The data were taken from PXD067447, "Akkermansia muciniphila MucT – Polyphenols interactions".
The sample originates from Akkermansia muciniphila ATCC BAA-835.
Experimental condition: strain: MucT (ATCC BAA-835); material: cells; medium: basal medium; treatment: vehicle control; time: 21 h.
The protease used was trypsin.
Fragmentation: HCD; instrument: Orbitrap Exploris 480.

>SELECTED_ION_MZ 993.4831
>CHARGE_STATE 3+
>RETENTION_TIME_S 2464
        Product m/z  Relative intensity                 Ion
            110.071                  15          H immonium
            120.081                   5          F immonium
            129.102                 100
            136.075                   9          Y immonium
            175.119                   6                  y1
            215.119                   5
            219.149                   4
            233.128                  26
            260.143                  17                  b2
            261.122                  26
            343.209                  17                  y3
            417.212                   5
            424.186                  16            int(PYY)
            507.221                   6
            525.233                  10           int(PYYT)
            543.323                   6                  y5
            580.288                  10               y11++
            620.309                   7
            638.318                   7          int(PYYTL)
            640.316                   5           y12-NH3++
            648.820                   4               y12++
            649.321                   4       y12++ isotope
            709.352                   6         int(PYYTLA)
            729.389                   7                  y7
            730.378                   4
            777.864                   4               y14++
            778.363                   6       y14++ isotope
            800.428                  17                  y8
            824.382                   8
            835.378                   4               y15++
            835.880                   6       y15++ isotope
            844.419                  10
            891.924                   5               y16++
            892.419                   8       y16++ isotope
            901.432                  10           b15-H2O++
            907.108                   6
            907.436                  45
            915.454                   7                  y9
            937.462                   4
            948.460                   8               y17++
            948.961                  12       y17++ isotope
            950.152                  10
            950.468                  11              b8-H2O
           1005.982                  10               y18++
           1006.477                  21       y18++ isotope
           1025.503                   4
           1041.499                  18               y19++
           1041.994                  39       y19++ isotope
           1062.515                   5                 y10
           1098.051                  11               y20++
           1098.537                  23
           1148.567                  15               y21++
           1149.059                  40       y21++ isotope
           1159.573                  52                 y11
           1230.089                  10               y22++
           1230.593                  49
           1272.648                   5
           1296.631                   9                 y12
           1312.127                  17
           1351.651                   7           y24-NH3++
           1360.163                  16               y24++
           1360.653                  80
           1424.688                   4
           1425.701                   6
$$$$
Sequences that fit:
1. MKPYYTLADLLDEEHPFDAGETVPAR, very high
Mods: none
Theoretical neutral mass: 2977.4168 Da
Mass error: +3.6 ppm
Explained intensity: 52%
Order not shown by the fragments: M1-K2, P3-Y4, G20-E21, T22-V23, P24-A25